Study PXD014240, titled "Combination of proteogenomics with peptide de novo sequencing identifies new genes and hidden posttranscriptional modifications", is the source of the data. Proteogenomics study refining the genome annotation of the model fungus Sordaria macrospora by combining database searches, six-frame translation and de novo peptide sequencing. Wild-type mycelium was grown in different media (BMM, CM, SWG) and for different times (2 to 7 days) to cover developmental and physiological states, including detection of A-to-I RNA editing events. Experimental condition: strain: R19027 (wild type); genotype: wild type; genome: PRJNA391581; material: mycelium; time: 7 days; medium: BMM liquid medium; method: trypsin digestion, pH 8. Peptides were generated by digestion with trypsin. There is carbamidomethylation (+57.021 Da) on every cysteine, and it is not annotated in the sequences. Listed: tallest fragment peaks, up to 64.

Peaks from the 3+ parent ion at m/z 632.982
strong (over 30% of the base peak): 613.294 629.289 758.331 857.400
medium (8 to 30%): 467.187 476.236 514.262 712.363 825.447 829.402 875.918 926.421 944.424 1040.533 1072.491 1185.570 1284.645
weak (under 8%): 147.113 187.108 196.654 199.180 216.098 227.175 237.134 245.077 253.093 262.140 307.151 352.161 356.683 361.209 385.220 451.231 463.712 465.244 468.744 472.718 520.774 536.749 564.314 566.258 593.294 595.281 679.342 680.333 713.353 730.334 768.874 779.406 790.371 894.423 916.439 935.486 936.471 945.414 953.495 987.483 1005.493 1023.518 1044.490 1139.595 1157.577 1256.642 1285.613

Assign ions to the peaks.
147.113: y1 +K
262.140: y2 +D
361.209: y3 +V
476.236: y4 +D
613.294: y5 +H
307.151: y5(2+)
712.363: y6 +V
356.683: y6(2+)
825.447: y7 +L
1040.533: y9 +SQ
520.774: y9(2+)
385.220: b3 +REV
514.262: b4 +E
629.289: b5 +D
758.331: b6 +E
857.400: b7 +V
944.424: b8 +S
472.718: b8(2+)
1072.491: b9 +Q
536.749: b9(2+)
1185.570: b10 +L
593.294: b10(2+)
1284.645: b11 +V
768.874: b13(2+) +HD
875.918: b15(2+) +VD
595.281: y5-H2O
936.471: y8-NH3
468.744: y8-NH3(2+)
1023.518: y9-NH3
926.421: b8-H2O
463.712: b8-H2O(2+)
730.334: a6
829.402: a7
916.439: a8
1044.490: a9
1157.577: a10
1256.642: a11
187.108: int. VS
216.098: int. SQ
237.134: int. VH
245.077: int. ED
253.093: int. HD
352.161: int. VHD
451.231: int. VHDV
465.244: int. LVHD
467.187: int. HDVD

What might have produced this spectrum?
1. REVEDEVSQLVHDVDK (near certain)